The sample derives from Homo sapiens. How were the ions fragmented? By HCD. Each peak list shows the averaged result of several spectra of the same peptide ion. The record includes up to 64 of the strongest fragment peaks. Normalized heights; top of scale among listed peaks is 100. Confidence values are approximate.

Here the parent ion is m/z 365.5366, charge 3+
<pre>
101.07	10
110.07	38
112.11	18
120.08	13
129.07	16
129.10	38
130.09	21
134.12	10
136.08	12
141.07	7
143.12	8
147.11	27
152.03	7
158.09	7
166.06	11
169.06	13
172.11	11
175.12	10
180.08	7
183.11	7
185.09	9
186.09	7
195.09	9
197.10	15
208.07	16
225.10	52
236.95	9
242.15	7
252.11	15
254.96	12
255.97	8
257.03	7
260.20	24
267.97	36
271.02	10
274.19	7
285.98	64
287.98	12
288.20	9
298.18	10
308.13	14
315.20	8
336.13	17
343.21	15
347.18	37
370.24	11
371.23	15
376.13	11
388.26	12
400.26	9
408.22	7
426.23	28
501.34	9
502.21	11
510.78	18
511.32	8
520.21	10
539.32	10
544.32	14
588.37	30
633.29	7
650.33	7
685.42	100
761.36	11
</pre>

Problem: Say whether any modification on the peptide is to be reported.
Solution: No reportable modification.

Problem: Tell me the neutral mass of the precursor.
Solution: (m/z − 1.00728) × 3 = 1093.588 Da.

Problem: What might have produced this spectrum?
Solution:
1. GQSHPSLQLK: firm, 99%

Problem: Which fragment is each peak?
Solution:
101.07 imm. Q
110.07 imm. H
129.10 y1-H2O+
130.09 y1-NH3+
147.11 y1+
158.09 a2+
169.06 b2-NH3+
186.09 b2+
260.20 y2+
298.18 PSL internal
343.21 y6++
370.24 y3-H2O+
371.23 y3-NH3+
388.26 y3+
426.23 PSLQ internal
501.34 y4+
510.78 y9-NH3++
539.32 PSLQL internal
588.37 y5+
685.42 y6+

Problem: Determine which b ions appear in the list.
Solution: b2.